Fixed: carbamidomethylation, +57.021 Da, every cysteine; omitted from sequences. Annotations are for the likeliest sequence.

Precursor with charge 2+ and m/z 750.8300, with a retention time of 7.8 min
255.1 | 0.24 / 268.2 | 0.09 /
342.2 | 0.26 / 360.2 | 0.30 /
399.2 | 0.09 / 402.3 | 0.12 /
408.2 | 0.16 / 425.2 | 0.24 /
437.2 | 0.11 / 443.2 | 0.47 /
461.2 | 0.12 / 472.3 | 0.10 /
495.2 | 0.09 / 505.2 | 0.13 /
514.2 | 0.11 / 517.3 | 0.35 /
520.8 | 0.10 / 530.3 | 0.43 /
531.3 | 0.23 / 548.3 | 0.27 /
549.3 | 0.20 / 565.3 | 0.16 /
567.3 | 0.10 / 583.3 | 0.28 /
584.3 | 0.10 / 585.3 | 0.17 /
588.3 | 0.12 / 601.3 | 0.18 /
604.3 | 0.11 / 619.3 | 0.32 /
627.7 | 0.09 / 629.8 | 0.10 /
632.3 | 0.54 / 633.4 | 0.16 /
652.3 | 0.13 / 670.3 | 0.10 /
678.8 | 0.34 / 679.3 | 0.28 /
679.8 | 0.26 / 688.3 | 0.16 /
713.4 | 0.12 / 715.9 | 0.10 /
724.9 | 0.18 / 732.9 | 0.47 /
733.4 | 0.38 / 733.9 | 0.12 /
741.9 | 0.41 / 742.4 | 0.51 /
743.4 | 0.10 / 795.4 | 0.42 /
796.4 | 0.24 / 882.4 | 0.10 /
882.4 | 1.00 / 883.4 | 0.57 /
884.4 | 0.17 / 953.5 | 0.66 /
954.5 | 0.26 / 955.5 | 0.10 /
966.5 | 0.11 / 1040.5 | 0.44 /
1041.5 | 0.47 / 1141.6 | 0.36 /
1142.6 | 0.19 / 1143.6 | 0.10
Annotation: b3-H2O (255.1), b4-H2O (342.2), b4 (360.2), y3 (402.3), b5-H2O (443.2), b5 (461.2), y4 (517.3), y9++ (520.8), b6-H2O (530.3), b6 (548.3), b7-H2O (601.3), b7 (619.3), y5 (632.3), y5 13C (633.4), y12++ (678.8), b8-H2O (688.3), prec-H2O++ (741.9), y6 (795.4), y6 13C (796.4), y7 (882.4), y7 13C (883.4), y8 (953.5), y8 13C (954.5), b10-H2O (966.5), y9 (1040.5), y10 (1141.6), y10 13C (1142.6)
Candidate: GSQSTSASYDDVQR
Conf.: secure, 99%
PTMs: none; Formula: C59H93N19O27; Calculated monoisotopic mass: 1499.6488 Da; Backbone bonds with an ion: 9 of 13; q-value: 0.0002; Source protein: Vacuole transporter chaperone complex subunit 5 (VTC5, P38966); Position in protein: 733-746; Measured neutral mass: 1499.645 Da; Termini: one end was not made by the enzyme

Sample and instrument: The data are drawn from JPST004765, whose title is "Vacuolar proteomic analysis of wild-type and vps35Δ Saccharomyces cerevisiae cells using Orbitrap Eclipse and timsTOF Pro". The analysed material came from Saccharomyces cerevisiae. Experimental condition: strain: BY4741; material: isolated vacuoles; genotype: wild type; time: stationary phase. Digested with trypsin. Fragment m/z values are accurate only to about 0.5.